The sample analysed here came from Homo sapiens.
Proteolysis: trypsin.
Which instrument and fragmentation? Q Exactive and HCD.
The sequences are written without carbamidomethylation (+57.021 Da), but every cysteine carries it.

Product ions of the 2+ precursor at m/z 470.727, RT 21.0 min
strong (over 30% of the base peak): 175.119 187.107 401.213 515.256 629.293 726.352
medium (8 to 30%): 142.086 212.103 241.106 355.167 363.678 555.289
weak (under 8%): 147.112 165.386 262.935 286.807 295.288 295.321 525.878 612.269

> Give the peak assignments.
175.12: y1 +R | 401.21: y3 +PE | 515.26: y4 +N | 629.29: y5 +N | 726.35: y6 +P | 363.68: y6++ | 612.27: y5-NH3 | 355.17: y6-NH3++ | 187.11: a2 | 212.10: int PN

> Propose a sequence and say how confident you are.
DVPNNPER
Match probability: 99%
Other possibilities: n/a

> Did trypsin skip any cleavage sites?
No, none.